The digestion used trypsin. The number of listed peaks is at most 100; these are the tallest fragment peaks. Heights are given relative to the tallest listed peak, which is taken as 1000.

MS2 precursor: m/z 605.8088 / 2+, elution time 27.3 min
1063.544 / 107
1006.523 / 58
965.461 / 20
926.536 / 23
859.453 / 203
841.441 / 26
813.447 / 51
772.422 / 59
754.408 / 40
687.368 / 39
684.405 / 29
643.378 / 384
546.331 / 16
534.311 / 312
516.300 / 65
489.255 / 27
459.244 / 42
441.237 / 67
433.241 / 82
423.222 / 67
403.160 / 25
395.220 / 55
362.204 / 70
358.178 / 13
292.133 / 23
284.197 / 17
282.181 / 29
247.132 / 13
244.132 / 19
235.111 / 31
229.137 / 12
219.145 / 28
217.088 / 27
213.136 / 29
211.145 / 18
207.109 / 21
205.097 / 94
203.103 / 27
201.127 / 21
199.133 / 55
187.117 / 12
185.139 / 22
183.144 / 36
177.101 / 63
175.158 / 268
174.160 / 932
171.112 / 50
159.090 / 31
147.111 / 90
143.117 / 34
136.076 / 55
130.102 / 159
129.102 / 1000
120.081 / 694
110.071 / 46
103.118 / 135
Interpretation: FGFSEPIASQK
Certainty: 99%
Mods: none; Formula: C56H83N13O17; Share of listed intensity explained: 51%; Neutral mass: 1209.603 Da; Peptide ends: one end was not made by the enzyme; Stretches of unproven order: S9-Q10
Identified fragments: y1 147.111 | y3 362.204 | y4 433.241 | y5 546.331 | y6 643.378 | y7 772.422 | y8 859.453 | y9 1006.523 | y10 1063.544 | b2 205.097 | y1-H2O 129.102 | y7-H2O 754.408 | y8-H2O 841.441 | a2 177.101 | int PIA 282.181 | imm F 120.081